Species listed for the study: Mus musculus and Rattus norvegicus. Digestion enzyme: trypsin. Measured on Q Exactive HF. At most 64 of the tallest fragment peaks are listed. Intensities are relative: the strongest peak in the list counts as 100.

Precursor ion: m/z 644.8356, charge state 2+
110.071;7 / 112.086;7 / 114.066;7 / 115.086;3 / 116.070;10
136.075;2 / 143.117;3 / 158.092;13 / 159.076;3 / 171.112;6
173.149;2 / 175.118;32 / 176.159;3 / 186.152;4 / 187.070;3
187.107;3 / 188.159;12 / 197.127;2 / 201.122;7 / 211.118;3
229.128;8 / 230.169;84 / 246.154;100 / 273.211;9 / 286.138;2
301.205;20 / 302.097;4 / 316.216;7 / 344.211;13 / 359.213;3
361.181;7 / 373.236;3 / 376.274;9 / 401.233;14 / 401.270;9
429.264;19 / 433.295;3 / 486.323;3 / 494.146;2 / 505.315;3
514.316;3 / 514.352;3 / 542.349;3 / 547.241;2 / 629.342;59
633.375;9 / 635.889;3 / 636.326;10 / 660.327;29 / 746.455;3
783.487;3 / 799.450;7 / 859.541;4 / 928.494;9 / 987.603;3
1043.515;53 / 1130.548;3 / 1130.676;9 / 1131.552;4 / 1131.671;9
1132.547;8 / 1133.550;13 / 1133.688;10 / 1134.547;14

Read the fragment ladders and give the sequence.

The precursor sits at m/z 644.8356 with charge 2+, so the neutral mass is 1287.657 Da.

y series | from C-terminus | start H2O + H+ (19.018):
y1 175.118: +156.100 = R
y2 246.154: +71.036 = A
y3 361.181: +115.027 = D
y? 547.241: +186.060 = maybe W, or A + D, or E + G; order not shown
y? 660.327: +113.086 = L/I
Last y -> MH+ (whole peptide): 628.34 = an unread stretch

We read the b series from the N-terminus, starting from a proton (1.007):
b1 344.211: +343.204 = N with the terminal +229.16
b2 401.233: +57.022 = G
b3 514.316: +113.083 = L/I
b4 629.342: +115.026 = D
b6 799.450: +170.108 = maybe A + V, or G + L/I; order not shown
b7 928.494: +129.044 = E
b8 1043.515: +115.021 = D
Last b ion to MH+ minus water: 227.14 = maybe A + R, or L/I + N, or Q + V; order not shown

Between the cleavages of b 799.450 and y 547.241, by the precursor mass: 57.02 = G

Peptide matched to the spectrum: [TMT6plex]-NGLDLGEDAR, computed mass 1287.662 Da. These steps cannot tell L from I.

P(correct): 99%
Peak assignments:
- immonium R-NH3, 112.086
- internal-GL-CO, 143.117
- y1-NH3, 158.092
- internal-GE-CO, 159.076
- internal-GL, 171.112
- y1, 175.118
- internal-GE, 187.070
- y2-NH3, 229.128
- intact tag, 230.169
- y2, 246.154
- internal-GLD, 286.138
- internal-GED, 302.097
- a1, 316.216
- b1, 344.211
- y3, 361.181
- a2, 373.236
- b2, 401.233
- a3, 486.323
- b3, 514.316
- y5, 547.241
- b4, 629.342
- parent-NH3(2+), 636.326
- y6, 660.327
- b6, 799.450
- b7, 928.494
- b8, 1043.515
Apparently also in the isolation window: [TMT6plex]-AQIIQEK[TMT6plex] [z=2] - y1 376.274, b2 429.264, y2 505.315, b3 542.349, y3 633.375, y4 746.455, b5 783.487, y5 859.541, y6 987.603